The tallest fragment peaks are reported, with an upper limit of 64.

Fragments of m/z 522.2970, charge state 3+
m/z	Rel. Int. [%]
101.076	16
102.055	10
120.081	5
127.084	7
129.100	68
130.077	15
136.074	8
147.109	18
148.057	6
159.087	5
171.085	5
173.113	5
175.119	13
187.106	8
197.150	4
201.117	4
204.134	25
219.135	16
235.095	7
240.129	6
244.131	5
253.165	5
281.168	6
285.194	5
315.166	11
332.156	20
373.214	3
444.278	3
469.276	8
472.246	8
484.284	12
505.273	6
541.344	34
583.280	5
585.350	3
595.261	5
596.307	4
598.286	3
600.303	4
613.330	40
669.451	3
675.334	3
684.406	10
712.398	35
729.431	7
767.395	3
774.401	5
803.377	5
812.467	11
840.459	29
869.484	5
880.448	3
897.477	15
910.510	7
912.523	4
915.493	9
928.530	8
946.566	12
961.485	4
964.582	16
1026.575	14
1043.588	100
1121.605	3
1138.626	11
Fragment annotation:
ion	m/z
y1 +R	175.119
y5	541.344
y6 +K	669.451
y8 +NE	912.523
y10 +PE	1138.626
b7	767.395
b10 +EKP	1121.605
imm E	102.055
Candidate: KLNAPENEKPAVVR
Probability: 60%
Could also be: other 40%

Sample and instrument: The proteins had been digested by trypsin.